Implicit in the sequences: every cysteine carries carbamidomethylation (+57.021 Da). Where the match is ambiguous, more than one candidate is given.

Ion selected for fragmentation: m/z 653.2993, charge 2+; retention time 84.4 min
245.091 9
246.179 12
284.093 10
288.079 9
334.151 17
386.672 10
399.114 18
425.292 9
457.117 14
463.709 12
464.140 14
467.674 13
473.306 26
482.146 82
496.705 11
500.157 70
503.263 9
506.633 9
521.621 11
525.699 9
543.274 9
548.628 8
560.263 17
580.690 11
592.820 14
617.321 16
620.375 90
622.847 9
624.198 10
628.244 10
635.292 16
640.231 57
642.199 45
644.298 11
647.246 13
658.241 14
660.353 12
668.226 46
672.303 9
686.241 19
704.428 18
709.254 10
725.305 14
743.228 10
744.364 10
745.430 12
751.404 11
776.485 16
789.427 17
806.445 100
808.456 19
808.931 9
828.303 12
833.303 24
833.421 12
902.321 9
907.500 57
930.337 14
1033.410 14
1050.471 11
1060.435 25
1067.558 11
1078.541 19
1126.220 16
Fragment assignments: 246.179 -> y2 +VK | 473.306 -> y4 +NI | 620.375 -> y5 +F | 806.445 -> y6 +W | 907.500 -> y7 +T | 284.093 -> b3 +(pyro)-QGD | 399.114 -> b4 +D | 500.157 -> b5 +T | 686.241 -> b6 +W | 833.303 -> b7 +F | 1060.435 -> b9 +NI | 789.427 -> y6-NH3 | 503.263 -> y8-NH3²⁺ | 482.146 -> b5-H2O | 668.226 -> b6-H2O | 930.337 -> b8-NH3 | 658.241 -> a6 | 644.298 -> precursor-H2O²⁺ | 288.079 -> int GDD | 334.151 -> int WF
First choice: (pyro)-QGDDTWFNIVK 99%
Mods: cyclisation to pyroglutamate on the N-terminus; Monoisotopic mass: 1304.6037 Da; Share of listed intensity explained: 52%; Bonds covered: 6 of 10; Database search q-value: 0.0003; Precursor neutral mass: 1304.584 Da; Order not shown by the fragments: Q1-D3, N8-I9, V10-K11

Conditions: Proteins were cut into peptides with trypsin. Measured on timsTOF Pro.